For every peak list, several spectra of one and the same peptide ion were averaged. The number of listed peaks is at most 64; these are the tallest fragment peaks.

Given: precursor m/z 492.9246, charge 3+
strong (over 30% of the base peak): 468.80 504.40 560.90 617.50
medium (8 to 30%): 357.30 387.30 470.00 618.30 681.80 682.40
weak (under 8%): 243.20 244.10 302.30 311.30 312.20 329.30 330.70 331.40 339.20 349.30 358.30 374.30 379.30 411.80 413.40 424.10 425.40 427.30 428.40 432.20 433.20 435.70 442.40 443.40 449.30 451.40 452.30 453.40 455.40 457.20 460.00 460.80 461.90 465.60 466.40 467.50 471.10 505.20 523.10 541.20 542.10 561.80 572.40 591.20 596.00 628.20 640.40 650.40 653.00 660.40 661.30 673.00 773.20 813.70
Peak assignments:
* 244.10 = b3
* 339.20 = b4-H2O
* 357.30 = b4
* 358.30 = b4 13C
* 387.30 = y6²⁺
* 452.30 = b5-H2O
* 453.40 = b5-H2O 13C
* 466.40 = y3
* 467.50 = y3 13C
* 468.80 = y7²⁺
* 504.40 = y8²⁺
* 541.20 = b6
* 542.10 = b6 13C
* 560.90 = y9²⁺
* 617.50 = y10²⁺
* 660.40 = y5
* 661.30 = y5 13C
* 681.80 = y11²⁺
Proposed peptide: GGELIAYLGHYQR
Chance of being right: 99%
Modifications: none
Explained intensity: 70%
Bond coverage: 8 of 12
Protein match: Phytase AppA (appA, P07102)
Position in protein: 73-85
Order taken from the database: G9-H10, Y11-R13

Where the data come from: The sample was obtained from Escherichia coli. Spectra were acquired by CID fragmentation. Low-resolution MS/MS; allow 0.5 m/z on fragment masses.